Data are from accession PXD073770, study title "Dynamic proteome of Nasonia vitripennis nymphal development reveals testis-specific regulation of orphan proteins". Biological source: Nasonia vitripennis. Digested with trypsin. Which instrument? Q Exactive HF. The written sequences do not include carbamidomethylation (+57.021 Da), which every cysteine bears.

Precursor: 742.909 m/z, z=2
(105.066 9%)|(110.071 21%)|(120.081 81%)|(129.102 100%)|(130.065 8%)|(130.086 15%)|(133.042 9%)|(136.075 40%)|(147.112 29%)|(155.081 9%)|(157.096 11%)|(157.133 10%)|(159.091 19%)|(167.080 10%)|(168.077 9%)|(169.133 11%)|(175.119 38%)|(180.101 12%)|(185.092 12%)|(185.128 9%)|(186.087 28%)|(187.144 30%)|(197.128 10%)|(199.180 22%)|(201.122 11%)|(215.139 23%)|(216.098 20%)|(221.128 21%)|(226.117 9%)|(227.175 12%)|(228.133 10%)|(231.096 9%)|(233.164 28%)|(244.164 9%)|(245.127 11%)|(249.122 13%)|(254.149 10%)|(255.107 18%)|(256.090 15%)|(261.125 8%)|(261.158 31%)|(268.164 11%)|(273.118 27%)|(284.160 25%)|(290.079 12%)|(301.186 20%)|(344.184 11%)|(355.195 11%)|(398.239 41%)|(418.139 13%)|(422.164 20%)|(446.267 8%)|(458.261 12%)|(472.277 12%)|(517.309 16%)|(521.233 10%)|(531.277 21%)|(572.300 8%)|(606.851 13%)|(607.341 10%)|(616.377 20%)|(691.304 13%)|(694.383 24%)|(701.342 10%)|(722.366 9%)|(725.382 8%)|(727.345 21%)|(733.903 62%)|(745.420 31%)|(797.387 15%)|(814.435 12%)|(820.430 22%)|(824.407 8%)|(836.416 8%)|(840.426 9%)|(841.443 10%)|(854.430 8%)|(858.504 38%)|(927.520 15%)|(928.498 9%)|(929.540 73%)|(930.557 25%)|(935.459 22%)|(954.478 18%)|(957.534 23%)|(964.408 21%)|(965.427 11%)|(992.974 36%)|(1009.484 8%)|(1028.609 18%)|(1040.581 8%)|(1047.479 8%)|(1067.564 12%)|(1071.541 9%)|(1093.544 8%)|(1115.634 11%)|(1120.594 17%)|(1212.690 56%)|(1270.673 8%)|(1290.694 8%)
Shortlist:
1. QGSPSVALEVASLAR | confident
Modifications: none
Chemical formula: C63H109N19O22
Calculated monoisotopic mass: 1483.7995 Da
Bonds covered: 11 of 14
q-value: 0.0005
Protein match: Pentatricopeptide repeat-containing protein 2, mitochondrial (100121091, A0A7M7LJG7)
Location: 241-255
Measured neutral mass: 1483.803 Da
Peak annotations:
ion	m/z
y1	175.119
y4	446.267
y5	517.309
y6	616.377
y7	745.420
y8	858.504
y9	929.540
y10	1028.609
y11	1115.634
y12	1212.690
y12 2+	606.851
b2	186.087
b3	273.118
b2-H2O	168.077
b3-H2O	255.107
b3-NH3	256.090
a3	245.127
parent-H2O 2+	733.903
int PSV	284.160
int PSVA	355.195